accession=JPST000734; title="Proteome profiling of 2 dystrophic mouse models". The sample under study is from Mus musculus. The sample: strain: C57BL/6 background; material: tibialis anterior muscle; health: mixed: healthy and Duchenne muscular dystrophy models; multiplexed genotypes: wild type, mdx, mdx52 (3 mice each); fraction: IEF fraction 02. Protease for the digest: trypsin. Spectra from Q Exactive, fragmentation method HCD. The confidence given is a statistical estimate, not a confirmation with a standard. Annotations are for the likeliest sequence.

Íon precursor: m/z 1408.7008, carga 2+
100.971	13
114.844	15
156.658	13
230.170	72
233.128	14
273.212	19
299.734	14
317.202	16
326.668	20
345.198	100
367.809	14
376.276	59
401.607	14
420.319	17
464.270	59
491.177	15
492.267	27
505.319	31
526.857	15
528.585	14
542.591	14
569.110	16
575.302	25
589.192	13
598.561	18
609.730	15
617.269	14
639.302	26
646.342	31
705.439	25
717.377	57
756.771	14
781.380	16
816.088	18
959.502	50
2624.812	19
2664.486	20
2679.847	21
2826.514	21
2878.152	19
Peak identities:
m/z 376.28: y1 +K(tmt)
m/z 505.32: y2 +E
m/z 705.44: y4 +TV
m/z 345.20: b1 +(tmt)-D
m/z 492.27: b2 +F
m/z 639.30: b3 +M(ox)
m/z 781.38: b5 +AA
m/z 575.30: b3-64
m/z 646.34: b4-64
m/z 717.38: b5-64
m/z 959.50: b7-64
m/z 317.20: a1
m/z 464.27: a2
m/z 491.18: PYDD internal
m/z 230.17: intact tag
Interpretation: (tmt)-DFM(ox)AALEAEPYDDIVGETVEK(tmt) (confidence 90%)
Modifications: a TMT 6/10/11-plex tag on the N-terminus, oxidation on M3 and a TMT 6/10/11-plex tag on K21; Chemical formula: C119[13C]8H196N24[15N]2O43S; Precursor mass error: -0.3 ppm; Backbone bonds with an ion: 7 of 20; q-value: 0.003; Protein match: Microtubule-associated protein 4 (Map4, P27546); Residues: 24-44; Protein's organism: Mus musculus; Precursor neutral mass: 2815.387 Da; Stretches of unproven order: L6-E17, T18-V19